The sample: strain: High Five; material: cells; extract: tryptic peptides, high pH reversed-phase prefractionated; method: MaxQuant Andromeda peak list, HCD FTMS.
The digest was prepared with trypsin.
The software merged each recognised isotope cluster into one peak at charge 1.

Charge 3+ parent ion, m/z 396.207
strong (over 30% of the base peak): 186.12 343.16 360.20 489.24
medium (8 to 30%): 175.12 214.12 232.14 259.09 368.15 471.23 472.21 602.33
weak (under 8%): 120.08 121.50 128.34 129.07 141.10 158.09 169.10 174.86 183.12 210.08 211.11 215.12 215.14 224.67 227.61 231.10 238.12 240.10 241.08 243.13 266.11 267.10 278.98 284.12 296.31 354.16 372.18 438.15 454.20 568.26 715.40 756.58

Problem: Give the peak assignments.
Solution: y1-NH3 at 158.09; y1 at 175.12; a2 at 186.12; b2 at 214.12; y2-NH3 at 215.12; int. EL-CO at 215.14; int. EE-CO at 231.10; y2 at 232.14; int. EE-H2O at 241.08; int. EL at 243.13; int. EE at 259.09; b3 at 343.16; int. EEL-H2O at 354.16; y3 at 360.20; int. EEL at 372.18; b4-H2O at 454.20; y4-H2O at 471.23; b4 at 472.21; y4 at 489.24; b5-NH3 at 568.26; y5 at 602.33; y6 at 715.40

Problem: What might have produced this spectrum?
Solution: NVEELIEQGR (near certain, 99%)

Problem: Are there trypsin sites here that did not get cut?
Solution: None present.

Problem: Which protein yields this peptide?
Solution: Large ribosomal subunit protein P2 (LOC113502816, A0A7E5WJL7, Trichoplusia ni), residues 50 to 59.